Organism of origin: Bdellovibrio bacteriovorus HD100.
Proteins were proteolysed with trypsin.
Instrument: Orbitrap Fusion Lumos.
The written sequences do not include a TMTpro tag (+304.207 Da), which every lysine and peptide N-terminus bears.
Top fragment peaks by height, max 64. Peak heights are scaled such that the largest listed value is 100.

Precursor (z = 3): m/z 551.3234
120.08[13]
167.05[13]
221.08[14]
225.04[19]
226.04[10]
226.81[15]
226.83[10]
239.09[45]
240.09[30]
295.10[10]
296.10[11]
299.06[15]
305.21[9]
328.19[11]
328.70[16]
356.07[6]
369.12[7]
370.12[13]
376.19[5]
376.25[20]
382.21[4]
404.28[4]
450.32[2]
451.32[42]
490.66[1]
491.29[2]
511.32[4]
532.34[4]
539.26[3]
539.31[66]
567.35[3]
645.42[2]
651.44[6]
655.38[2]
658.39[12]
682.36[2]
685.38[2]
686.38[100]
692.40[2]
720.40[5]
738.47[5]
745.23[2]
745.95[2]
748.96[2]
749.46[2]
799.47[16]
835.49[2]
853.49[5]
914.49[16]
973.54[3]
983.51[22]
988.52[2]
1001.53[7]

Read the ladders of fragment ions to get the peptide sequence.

The neutral mass calculated from the precursor m/z 551.3234 and charge 3+ is 1650.948 Da.

y fragments, read from the C-terminus, starting with one water and one proton (19.018):
y1 451.32: +432.30 = K(+304.21)
y3 651.44: +200.12 = maybe L/I + S, or T + V; order not shown
y4 738.47: +87.03 = S
y5 853.49: +115.02 = D
Last y ion to MH+: 798.47 = unidentified residues

Reading the b ions from the N-terminus, with a proton (1.007) as the start:
b1 376.25: +375.24 = A with the terminal +304.21
b2 539.31: +163.06 = Y
b3 686.38: +147.07 = F
b4 799.47: +113.09 = L/I
b5 914.49: +115.02 = D
b6 1001.53: +87.04 = S
From the last b ion up to MH+ less water: 632.42 = unidentified residues

Reading, N- to C-terminus: AYFLDS<gap 200.12>K (unresolved stretches are given as masses). L = Leu or Ile.

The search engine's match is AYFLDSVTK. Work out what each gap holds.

200.12 Da is VT, whose residues add up to 200.116.
Whole peptide: calculated 1650.948 Da, measured 1650.948.

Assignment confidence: 0.99
Peak annotations:
* 120.08 = imm. F
* 305.21 = whole tag
* 376.19 = internal FLD
* 376.25 = b1
* 451.32 = y1
* 511.32 = a2
* 539.31 = b2
* 651.44 = y3
* 658.39 = a3
* 686.38 = b3
* 738.47 = y4
* 799.47 = b4
* 835.49 = y5-H2O
* 853.49 = y5
* 914.49 = b5
* 983.51 = b6-H2O
* 1001.53 = b6